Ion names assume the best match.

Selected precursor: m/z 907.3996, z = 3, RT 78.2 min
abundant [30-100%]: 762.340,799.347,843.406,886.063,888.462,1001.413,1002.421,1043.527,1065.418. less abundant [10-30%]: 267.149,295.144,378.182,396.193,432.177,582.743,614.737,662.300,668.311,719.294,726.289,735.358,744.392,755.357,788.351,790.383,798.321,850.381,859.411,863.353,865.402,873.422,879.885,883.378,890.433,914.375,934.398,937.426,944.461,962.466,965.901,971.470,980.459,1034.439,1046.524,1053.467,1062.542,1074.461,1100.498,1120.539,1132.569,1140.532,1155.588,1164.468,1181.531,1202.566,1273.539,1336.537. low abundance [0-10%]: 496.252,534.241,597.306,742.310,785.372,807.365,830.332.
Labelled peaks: y5 at 726.289 | y6 at 863.353 | y6^2 at 432.177 | y8 at 1065.418 | y9^2 at 614.737 | y14^2 at 830.332 | y17^2 at 965.901 | y18^2 at 1034.439 | b2 at 295.144 | b3 at 396.193 | b7 at 790.383 | b9 at 962.466 | b11 at 1132.569 | b23^2 at 1273.539 | y7-CH4SO at 914.375 | y8-CH4SO at 1001.413 | y9-CH4SO at 1164.468 | y9-CH4SO^2 at 582.743 | y14-CH4SO^2 at 798.321 | b3-H2O at 378.182 | b8-H2O at 873.422 | b9-H2O at 944.461 | b10-H2O at 1043.527 | b20-NH3^2 at 1053.467 | a2 at 267.149 | prec-CH4SO^3 at 886.063
Interpretation: FFTLGSHTAVASTGDYSDHQM[+15.9949]M[+15.9949]ER
P(correct): 0.99
Chemical formula: C115H170N32O41S2
Error: +4.7 ppm
Explained intensity: 40%
Neutral mass: 2719.177 Da

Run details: The study covers Homo sapiens and Toxoplasma gondii RH. Recorded for this sample: strain: RH AP2XII-1 mAID / AP2XI-2 mAID; material: infected human foreskin fibroblast cells; genotype: AP2XII-1 and AP2XI-2 conditional double knockdown (auxin-inducible degron); treatment: indole-3-acetic acid (AP2 depletion); time: 48 h; medium: DMEM with 10% fetal bovine serum. Digestion: trypsin. Measurements were performed with Q Exactive HF as the instrument.